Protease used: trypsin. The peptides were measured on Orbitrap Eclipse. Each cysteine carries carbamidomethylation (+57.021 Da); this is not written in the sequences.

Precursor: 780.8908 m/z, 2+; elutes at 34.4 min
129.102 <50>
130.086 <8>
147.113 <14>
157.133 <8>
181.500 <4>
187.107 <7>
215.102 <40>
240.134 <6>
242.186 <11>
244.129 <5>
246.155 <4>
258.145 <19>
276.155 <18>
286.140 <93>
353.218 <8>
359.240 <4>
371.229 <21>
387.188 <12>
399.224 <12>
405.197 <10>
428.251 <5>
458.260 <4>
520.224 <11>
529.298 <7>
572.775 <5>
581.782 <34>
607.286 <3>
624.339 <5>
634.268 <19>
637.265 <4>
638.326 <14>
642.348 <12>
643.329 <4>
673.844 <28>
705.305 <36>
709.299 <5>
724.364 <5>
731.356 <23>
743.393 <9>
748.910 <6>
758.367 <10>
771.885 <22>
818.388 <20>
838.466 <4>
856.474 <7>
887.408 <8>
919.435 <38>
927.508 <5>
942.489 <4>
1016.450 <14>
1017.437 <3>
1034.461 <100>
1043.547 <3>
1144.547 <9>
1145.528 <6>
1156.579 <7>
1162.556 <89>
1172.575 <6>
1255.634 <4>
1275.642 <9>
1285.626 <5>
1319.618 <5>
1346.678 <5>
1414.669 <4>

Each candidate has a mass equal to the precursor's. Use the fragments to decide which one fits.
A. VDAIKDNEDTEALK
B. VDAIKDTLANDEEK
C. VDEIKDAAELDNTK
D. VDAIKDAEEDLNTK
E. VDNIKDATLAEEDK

Option B.

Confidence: 0.99
Ion assignments: 129.102 y1-H2O, 130.086 y1-NH3, 147.113 y1, 187.107 a2, 215.102 b2, 242.186 int. IK, 244.129 int. KD, 258.145 a3, 276.155 y2, 286.140 b3, 371.229 a4, 387.188 y3-H2O, 399.224 b4, 405.197 y3, 428.251 int. DAIK, 458.260 int. IKDT, 520.224 y4, 572.775 y10-H2O^2+, 581.782 y10^2+, 624.339 b6-H2O, 634.268 y5, 638.326 y11^2+, 642.348 b6, 673.844 y12^2+, 705.305 y6, 731.356 y13^2+, 743.393 b7, 771.885 parent-H2O^2+, 818.388 y7, 838.466 b8-H2O, 856.474 b8, 919.435 y8, 927.508 b9, 1016.450 y9-H2O, 1017.437 y9-NH3, 1034.461 y9, 1144.547 y10-H2O, 1145.528 y10-NH3, 1156.579 b11, 1162.556 y10, 1275.642 y11, 1285.626 b12, 1346.678 y12, 1414.669 b13